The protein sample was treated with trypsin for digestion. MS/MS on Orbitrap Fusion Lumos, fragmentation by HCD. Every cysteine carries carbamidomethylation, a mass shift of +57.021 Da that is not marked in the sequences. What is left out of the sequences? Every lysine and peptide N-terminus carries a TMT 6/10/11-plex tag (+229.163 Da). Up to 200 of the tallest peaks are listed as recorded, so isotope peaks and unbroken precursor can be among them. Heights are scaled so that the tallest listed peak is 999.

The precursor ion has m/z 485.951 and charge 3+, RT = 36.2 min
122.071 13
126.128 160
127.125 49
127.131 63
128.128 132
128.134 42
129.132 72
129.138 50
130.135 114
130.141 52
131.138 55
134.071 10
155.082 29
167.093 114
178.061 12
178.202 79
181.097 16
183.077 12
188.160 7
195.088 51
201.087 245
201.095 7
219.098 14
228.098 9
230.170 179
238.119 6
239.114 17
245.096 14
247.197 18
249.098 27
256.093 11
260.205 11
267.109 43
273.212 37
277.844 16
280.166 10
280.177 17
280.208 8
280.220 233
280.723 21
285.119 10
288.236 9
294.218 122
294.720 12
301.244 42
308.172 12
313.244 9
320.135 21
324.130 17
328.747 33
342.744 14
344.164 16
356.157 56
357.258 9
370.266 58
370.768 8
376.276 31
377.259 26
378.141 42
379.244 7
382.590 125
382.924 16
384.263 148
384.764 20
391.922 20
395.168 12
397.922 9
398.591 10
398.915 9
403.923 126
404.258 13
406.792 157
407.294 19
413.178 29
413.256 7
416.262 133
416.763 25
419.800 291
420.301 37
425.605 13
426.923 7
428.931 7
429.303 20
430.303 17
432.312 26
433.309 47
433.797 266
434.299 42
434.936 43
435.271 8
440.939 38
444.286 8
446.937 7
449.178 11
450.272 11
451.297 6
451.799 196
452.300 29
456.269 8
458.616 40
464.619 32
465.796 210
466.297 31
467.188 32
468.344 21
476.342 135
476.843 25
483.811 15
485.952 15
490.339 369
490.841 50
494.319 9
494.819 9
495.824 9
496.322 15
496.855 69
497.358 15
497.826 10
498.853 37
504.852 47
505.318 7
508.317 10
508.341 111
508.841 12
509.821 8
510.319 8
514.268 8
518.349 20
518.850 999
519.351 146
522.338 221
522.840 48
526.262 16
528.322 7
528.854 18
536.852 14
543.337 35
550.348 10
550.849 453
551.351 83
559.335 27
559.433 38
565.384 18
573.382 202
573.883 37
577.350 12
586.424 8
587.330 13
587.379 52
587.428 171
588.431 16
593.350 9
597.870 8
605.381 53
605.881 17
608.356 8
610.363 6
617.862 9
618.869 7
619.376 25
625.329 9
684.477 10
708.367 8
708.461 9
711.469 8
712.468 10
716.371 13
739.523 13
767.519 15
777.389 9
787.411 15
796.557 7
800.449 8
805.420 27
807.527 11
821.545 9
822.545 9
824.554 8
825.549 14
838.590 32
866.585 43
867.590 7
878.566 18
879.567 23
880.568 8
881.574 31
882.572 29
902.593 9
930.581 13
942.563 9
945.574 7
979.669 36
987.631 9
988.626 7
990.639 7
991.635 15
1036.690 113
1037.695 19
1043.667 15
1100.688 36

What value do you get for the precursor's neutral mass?
Multiplying (m/z − 1.00728) by 3 gives a neutral mass of 1454.831 Da.

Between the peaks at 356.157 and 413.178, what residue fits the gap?
A residue mass of 57.021, that of glycine (G), matches the observed gap of 57.021.

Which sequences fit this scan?
- KPM[Oxidation]VLGHEA (confident, 99%)

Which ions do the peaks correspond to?
m/z 126.128: tag reporter
m/z 127.125: tag reporter
m/z 127.131: tag reporter
m/z 128.128: tag reporter
m/z 128.134: tag reporter
m/z 129.132: tag reporter
m/z 129.138: tag reporter
m/z 130.135: tag reporter
m/z 130.141: tag reporter
m/z 131.138: tag reporter
m/z 201.087: y2-H2O
m/z 219.098: y2
m/z 230.170: whole tag
m/z 294.218: b1^2
m/z 294.720: b1^2 M+1
m/z 308.172: internal-LGH
m/z 324.130: internal-GHE
m/z 342.744: b2^2
m/z 344.164: internal-PM[Oxidation]V
m/z 356.157: y3
m/z 395.168: y4-H2O
m/z 413.178: y4
m/z 416.262: b3^2
m/z 416.763: b3^2 M+1
m/z 464.619: precursor-CH4SO^3
m/z 465.796: b4^2
m/z 466.297: b4^2 M+1
m/z 485.952: precursor^3
m/z 514.268: internal-PM[Oxidation]VLG
m/z 522.338: b5^2
m/z 522.840: b5^2 M+1
m/z 526.262: y5
m/z 550.849: b6^2
m/z 551.351: b6^2 M+1
m/z 559.433: a1
m/z 587.428: b1
m/z 588.431: b1 M+1
m/z 619.376: b7^2
m/z 625.329: y6
m/z 684.477: b2
m/z 708.367: y7-CH4SO
m/z 767.519: b3-CH4SO
m/z 805.420: y8-CH4SO
m/z 866.585: b4-CH4SO
m/z 867.590: b4-CH4SO M+1
m/z 902.593: a4
m/z 930.581: b4
m/z 979.669: b5-CH4SO
m/z 1036.690: b6-CH4SO
m/z 1037.695: b6-CH4SO M+1
m/z 1043.667: b5
m/z 1100.688: b6